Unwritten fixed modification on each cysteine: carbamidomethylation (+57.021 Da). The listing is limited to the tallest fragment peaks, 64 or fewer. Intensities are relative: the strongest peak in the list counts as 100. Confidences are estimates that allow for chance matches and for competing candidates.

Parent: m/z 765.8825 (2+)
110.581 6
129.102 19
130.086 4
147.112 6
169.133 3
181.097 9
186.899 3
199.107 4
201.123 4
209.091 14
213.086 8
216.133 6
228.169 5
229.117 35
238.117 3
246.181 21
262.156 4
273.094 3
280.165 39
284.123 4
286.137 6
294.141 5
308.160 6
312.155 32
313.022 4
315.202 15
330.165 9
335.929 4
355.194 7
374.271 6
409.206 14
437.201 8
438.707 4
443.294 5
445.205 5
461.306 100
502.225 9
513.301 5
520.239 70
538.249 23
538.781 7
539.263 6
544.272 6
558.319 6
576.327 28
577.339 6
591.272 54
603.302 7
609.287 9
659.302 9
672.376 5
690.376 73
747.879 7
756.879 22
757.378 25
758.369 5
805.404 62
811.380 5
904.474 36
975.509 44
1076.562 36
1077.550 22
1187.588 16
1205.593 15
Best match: EPVETAVDNN(deam)SKVK
Assignment confidence: almost certain
Precursor mass error: -4.5 ppm
Explained intensity: 69%
Protein match: Anamorsin (CIAPIN1, Q6FI81)
Protein positions: 97-110
Organism: Homo sapiens
Order not shown by the fragments: E1-V3
Fragment ions: y1-H2O = 129.10, y1-NH3 = 130.09, y1 = 147.11, a2 = 199.11, int. VE-CO = 201.12, b2-H2O = 209.09, int. SK = 216.13, y2-H2O = 228.17, int. VE = 229.12, y2 = 246.18, int. AVD = 286.14, b3-H2O = 308.16, int. VET-H2O = 312.16, int. SKV = 315.20, int. VET = 330.17, y3 = 374.27, b4-H2O = 437.20, y4-H2O = 443.29, int. NN(deam)SK = 445.21, y4 = 461.31, b5-H2O = 538.25, y10(2+) = 538.78, y5-H2O = 558.32, y5 = 576.33, y11(2+) = 603.30, b6-H2O = 609.29, y6 = 690.38, precursor-H2O(2+) = 756.88, precursor-NH3(2+) = 757.38, y7 = 805.40, y8 = 904.47, y9 = 975.51, y10 = 1076.56, y11-H2O = 1187.59, y11 = 1205.59

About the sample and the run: This sample is of Homo sapiens origin. Digest: trypsin. Fragmentation type: HCD.